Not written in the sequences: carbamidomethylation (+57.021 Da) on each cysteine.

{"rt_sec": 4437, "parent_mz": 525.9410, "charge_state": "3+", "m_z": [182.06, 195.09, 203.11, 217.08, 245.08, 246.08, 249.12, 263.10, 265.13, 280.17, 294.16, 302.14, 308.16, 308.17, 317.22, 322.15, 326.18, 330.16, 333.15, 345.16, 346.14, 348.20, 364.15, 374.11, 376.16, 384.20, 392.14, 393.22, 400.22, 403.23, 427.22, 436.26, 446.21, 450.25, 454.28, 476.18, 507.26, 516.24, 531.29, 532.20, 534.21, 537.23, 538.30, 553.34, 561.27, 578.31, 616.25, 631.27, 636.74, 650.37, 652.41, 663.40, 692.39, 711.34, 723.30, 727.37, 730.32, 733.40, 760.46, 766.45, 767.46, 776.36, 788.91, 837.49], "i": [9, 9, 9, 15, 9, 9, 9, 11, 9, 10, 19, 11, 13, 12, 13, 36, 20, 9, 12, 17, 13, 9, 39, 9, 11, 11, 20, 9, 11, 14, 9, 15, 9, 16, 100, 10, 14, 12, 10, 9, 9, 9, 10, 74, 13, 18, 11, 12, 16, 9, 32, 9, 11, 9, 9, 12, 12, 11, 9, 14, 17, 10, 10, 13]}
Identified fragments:
308.17	internal HGL
317.22	y3
333.15	internal FAN
346.14	internal TFD-18
364.15	internal TFD
392.14	internal FDE
393.22	internal VVHG
436.26	y4-18
450.25	internal NVVH
454.28	y4
553.34	y5
652.41	y6
766.45	y7
837.49	y8
Sequences that fit:
  VTFDEFANVVHGLK, probability 90%
PTMs: none | Elemental formula: C73H110N18O21 | Theoretical neutral mass: 1574.8093 Da | Error: -5.1 ppm | Intensity explained: 39% | Bonds covered: 6 of 13 | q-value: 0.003 | Residues whose order the peaks leave open: V1-F6, G12-K14

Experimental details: Proteins were cut into peptides with trypsin. Measured on timsTOF Pro.